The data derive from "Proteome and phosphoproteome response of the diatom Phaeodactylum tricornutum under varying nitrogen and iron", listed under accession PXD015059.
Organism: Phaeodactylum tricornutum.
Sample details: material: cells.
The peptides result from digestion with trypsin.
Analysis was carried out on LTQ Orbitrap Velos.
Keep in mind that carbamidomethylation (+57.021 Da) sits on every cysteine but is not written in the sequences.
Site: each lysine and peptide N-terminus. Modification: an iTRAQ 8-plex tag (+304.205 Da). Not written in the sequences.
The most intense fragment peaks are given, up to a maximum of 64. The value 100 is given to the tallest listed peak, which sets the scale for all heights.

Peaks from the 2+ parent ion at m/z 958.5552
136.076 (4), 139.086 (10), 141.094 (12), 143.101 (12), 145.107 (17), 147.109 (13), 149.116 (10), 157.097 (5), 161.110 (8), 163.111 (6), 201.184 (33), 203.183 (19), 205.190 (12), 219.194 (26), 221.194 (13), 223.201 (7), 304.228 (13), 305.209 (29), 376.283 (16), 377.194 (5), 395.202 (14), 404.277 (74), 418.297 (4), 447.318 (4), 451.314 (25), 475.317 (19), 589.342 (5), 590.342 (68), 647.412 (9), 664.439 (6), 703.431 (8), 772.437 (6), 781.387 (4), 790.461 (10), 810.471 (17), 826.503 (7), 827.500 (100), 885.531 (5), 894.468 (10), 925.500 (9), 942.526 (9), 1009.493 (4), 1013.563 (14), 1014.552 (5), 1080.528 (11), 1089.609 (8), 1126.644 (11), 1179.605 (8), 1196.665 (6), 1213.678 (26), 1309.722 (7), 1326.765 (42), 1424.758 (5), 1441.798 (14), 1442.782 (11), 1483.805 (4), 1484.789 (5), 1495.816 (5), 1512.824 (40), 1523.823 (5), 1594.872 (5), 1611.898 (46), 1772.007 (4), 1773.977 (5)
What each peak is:
m/z 451.314: y1
m/z 664.439: y3
m/z 827.500: y4
m/z 942.526: y5
m/z 1013.563: y6
m/z 1126.644: y7
m/z 1213.678: y8
m/z 1326.765: y9
m/z 1441.798: y10
m/z 1512.824: y11
m/z 404.277: b1
m/z 475.317: b2
m/z 590.342: b3
m/z 703.431: b4
m/z 790.461: b5
m/z 1089.609: b8
m/z 647.412: y3-NH3
m/z 810.471: y4-NH3
m/z 925.500: y5-NH3
m/z 1196.665: y8-NH3
m/z 1309.722: y9-NH3
m/z 1424.758: y10-NH3
m/z 1495.816: y11-NH3
m/z 772.437: b5-H2O
m/z 885.531: b6-H2O
m/z 376.283: a1
m/z 447.318: a2
m/z 377.194: internal YGR
m/z 136.076: immonium Y
m/z 305.209: intact tag
First choice: VADISLADYGRK, 0.99
Mods: only the fixed ones
Elemental formula: C71[13C]14H142N22[15N]2O25
Calculated monoisotopic mass: 1915.0988 Da
Bonds covered: 10 of 11
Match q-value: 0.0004
From protein: Adenosylhomocysteinase (PHATRDRAFT_18319, B7FT14)
Residues: 8-19
Species: Phaeodactylum tricornutum
Observed mass: 1915.096 Da
Residues the ladder does not order: G10-R11